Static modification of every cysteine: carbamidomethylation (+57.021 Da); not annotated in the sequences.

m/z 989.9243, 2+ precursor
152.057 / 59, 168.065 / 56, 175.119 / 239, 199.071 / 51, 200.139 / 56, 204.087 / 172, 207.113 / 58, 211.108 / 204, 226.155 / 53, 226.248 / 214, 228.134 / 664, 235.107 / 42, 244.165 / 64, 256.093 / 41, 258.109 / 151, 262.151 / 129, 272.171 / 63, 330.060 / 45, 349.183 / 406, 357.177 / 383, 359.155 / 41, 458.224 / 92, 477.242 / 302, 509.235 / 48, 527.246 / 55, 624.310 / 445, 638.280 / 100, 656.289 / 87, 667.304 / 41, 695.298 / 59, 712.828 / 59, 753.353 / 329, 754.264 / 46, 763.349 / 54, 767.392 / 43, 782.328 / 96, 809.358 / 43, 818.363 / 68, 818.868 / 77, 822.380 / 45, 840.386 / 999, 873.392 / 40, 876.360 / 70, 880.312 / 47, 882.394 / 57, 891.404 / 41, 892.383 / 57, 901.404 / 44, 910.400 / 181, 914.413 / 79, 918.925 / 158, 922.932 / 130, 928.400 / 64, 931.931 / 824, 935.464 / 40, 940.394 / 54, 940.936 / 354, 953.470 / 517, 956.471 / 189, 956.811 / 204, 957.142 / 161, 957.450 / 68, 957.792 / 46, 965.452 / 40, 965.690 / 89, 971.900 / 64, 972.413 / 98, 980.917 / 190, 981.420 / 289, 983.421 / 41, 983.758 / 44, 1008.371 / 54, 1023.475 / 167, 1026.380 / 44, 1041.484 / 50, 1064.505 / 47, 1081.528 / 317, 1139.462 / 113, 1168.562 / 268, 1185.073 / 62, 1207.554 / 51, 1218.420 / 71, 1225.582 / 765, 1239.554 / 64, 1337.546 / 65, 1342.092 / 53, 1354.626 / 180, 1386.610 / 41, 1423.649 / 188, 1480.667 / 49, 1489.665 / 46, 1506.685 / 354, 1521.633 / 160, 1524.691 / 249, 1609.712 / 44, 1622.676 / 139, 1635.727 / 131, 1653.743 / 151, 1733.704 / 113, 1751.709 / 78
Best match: VQETS[Phospho]EGSQLSEFQSSR (99%)
Modified residues: phosphorylation on S5; Theoretical neutral mass: 1977.8317 Da; Explained intensity: 63%; Backbone bonds with an ion: 16 of 16; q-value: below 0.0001; Order taken from the database: none
Identified fragments: y7 = 840.386, y11 = 1225.582, b2 = 228.134, y8 = 953.470, y5 = 624.310, y3 = 349.183, b3 = 357.177, prec-98^2 = 940.936, y6 = 753.353, y9 = 1081.528, y4 = 477.242, prec-18^2 isotope = 981.420, y10 = 1168.562, y14-98 = 1524.691, y1 = 175.119, b2-17 = 211.108, prec-18^2 = 980.917, y13-98 = 1423.649, y12 = 1354.626, y13 = 1521.633, y15-98 = 1653.743, QE internal = 258.109, y14 = 1622.676, y2 = 262.151, y15-18 = 1733.704, b10 = 1139.462, b4 = 458.224, b6-98 = 656.289, y15 = 1751.709, y15^2 = 876.360, b9-98 = 928.400, a2 = 200.139, b5-98 = 527.246, y16^2 = 940.394, b9-18 = 1008.371, b10-98 = 1041.484, y9-17 = 1064.505, b8-18 = 880.312, b6 = 754.264, y7-18 = 822.380, b9 = 1026.380, QET internal = 359.155, y16-98^2 = 891.404, y8-18 = 935.464

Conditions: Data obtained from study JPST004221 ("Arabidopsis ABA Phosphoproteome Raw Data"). Species sampled: Arabidopsis thaliana. Peptides were generated by digestion with trypsin. Instrument: Q Exactive, HCD.